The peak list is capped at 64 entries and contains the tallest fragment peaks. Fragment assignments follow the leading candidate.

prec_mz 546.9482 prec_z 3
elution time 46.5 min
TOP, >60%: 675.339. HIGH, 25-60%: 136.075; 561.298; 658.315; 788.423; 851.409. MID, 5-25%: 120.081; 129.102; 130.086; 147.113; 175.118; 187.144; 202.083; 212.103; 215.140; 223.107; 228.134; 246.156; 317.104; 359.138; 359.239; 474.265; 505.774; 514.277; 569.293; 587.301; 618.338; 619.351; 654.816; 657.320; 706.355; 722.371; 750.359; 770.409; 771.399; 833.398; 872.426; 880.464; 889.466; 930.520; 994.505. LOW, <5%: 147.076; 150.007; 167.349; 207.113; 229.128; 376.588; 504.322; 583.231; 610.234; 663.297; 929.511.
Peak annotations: {"175.12": "y1 +R", "246.16": "y2 +A", "359.24": "y3 +L", "474.27": "y4 +D", "561.30": "y5 +S", "675.34": "y6 +N", "788.42": "y7 +L", "889.47": "y8 +T", "587.30": "b5", "750.36": "b6 +Y", "851.41": "b7 +T", "229.13": "y2-17", "657.32": "y6-18", "658.32": "y6-17", "770.41": "y7-18", "771.40": "y7-17", "569.29": "b5-18", "833.40": "b7-18", "722.37": "a6", "187.14": "internal TL-28", "202.08": "internal NS", "215.14": "internal TL", "228.13": "internal LN", "136.08": "imm(Y)"}
Putative peptide: KLEESYTLNSDLAR
Est. probability: 99%
Competing matches: none in contention
Modified residues: none | Precursor mass error: -2.0 ppm | Explained intensity: 72% | Taxon: Homo sapiens | Observed mass: 1637.823 Da | Order not shown by the fragments: K1-S5

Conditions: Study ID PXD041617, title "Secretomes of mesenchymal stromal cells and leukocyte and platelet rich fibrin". Sample: Homo sapiens. Experimental condition: material: L-PRF conditioned medium; extract: conditioned medium, 3 kDa ultrafiltration. Protease: trypsin. Note that the data were acquired on LTQ Orbitrap Elite with HCD fragmentation.